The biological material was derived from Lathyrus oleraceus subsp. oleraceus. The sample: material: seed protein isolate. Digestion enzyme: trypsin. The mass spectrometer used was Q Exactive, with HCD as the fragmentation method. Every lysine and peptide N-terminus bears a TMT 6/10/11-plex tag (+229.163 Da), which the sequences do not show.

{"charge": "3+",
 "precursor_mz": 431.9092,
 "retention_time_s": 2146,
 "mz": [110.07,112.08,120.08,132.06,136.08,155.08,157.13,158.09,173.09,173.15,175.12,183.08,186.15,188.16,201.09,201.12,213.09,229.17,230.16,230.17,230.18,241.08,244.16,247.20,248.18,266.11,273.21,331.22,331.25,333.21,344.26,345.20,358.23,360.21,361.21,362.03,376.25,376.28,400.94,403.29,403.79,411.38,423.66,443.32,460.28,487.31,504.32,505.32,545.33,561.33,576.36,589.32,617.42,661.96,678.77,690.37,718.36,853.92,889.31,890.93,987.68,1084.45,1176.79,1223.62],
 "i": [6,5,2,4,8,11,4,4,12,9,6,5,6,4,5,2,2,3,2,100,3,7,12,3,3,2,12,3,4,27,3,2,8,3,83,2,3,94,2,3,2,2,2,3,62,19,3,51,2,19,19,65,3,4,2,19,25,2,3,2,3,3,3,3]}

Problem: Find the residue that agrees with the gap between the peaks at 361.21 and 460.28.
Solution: The gap amounts to 99.07; the matching residue is valine (V) at residue mass 99.07.

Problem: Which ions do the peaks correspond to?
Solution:
tag ion 230.17
y1 376.28
b1 361.21
b3 589.32
b2 460.28
y2 505.32
a1 333.21
b4 718.36
a4 690.37
a3 561.33
y3 576.36
y2-18 487.31
y2-18^2 244.16
internal-EA-28 173.09
internal-EA-18 183.08
internal-EA 201.09

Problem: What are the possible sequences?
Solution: MVEEAEK - 98%

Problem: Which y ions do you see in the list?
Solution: y1, y2 and y3.

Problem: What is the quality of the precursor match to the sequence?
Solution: Theory gives m/z 431.9090; the error is then +0.5 ppm.